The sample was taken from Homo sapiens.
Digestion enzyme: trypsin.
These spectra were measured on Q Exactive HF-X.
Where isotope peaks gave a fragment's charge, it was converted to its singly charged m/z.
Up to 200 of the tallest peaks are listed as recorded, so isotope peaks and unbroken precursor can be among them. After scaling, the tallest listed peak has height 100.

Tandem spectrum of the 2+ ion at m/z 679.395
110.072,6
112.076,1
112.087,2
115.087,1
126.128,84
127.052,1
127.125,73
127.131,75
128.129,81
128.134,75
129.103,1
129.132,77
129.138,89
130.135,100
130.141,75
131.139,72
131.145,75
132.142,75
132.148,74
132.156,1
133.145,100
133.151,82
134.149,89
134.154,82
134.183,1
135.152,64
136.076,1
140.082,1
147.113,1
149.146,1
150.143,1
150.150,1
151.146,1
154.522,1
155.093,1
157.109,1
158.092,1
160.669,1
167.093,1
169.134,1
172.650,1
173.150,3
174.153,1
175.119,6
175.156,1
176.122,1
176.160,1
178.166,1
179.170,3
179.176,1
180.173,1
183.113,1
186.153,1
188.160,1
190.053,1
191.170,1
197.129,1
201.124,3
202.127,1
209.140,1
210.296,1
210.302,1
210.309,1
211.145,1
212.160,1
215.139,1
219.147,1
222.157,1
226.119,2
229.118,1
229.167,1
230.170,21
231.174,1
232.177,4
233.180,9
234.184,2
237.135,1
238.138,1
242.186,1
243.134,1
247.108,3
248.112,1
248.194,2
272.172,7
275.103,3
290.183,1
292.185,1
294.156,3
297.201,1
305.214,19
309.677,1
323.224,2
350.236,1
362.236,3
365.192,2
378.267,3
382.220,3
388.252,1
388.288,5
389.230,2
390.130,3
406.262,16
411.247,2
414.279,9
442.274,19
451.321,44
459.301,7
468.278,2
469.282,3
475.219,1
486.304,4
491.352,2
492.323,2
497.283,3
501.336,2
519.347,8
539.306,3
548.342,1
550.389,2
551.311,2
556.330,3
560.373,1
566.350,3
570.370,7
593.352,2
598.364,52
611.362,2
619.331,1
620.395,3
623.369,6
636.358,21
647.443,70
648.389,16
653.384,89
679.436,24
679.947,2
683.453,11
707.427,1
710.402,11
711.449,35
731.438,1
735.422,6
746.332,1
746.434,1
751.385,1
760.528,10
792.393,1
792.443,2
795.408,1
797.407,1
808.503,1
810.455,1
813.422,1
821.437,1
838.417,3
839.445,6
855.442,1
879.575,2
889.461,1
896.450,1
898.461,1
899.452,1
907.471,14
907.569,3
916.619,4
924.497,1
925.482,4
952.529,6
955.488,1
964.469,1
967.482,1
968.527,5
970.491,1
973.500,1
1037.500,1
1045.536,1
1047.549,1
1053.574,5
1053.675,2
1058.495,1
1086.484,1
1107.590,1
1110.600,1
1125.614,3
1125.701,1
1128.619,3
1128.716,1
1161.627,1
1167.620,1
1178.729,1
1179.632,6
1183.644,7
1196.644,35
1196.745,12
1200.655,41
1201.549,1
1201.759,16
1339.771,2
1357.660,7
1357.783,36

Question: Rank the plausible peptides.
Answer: [TMTpro]-TLESGDK[TMTpro]
ID confidence: very strong

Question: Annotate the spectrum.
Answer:
126.13 tag reporter
127.13 tag reporter
127.13 tag reporter
128.13 tag reporter
128.13 tag reporter
129.13 tag reporter
129.14 tag reporter
130.14 tag reporter
130.14 tag reporter
131.14 tag reporter
131.15 tag reporter
132.14 tag reporter
132.15 tag reporter
133.15 tag reporter
133.15 tag reporter
134.15 tag reporter
134.15 tag reporter
135.15 tag reporter
305.21 tag ion
378.27 a1
406.26 b1
451.32 y1
491.35 a2
501.34 b2-H2O
519.35 b2
548.34 y2-H2O
566.35 y2
620.40 a3
623.37 y3
648.39 b3
707.43 a4
710.40 y4
735.42 b4
792.44 b5
821.44 y5-H2O
839.45 y5
889.46 b6-H2O
907.47 b6
952.53 y6
1357.78 precursor

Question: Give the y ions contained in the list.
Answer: y1, y2, y3, y4, y5 and y6.

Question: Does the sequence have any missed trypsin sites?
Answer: Zero.